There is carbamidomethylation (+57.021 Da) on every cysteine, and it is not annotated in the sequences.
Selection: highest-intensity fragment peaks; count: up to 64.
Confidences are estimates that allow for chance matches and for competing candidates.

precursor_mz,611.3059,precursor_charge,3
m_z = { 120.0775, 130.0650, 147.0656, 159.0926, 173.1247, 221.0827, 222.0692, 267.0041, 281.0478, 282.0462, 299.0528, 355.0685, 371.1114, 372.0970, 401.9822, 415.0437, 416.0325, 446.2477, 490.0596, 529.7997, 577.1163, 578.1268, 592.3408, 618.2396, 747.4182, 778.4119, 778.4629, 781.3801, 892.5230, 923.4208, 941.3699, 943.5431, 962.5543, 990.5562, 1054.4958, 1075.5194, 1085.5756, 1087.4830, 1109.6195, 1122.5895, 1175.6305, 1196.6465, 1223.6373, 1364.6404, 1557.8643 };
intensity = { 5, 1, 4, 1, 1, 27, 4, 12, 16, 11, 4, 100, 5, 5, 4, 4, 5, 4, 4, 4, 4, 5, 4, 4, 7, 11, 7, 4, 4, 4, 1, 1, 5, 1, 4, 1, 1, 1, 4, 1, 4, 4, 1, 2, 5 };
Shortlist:
1. ADFSSQSFAIWNLFAK: probable
PTMs: none
Elemental formula: C87H122N20O24
Matched intensity: 11%
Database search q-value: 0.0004
Residues the ladder does not order: A1-Q6, A9-I10, N12-K16
Peak annotations: 159.09 (imm(W)); 592.34 (y5); 618.24 (b6-H2O); 778.41 (y6); 962.55 (y8); 1054.50 (b10); 1109.62 (y9); 1196.65 (y10)

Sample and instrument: Conditions of this sample: organism: Schwanniomyces etchellsii; strain: CECT 11406; material: yeast cells. Proteolysis: trypsin. Instrument: TripleTOF 6600+.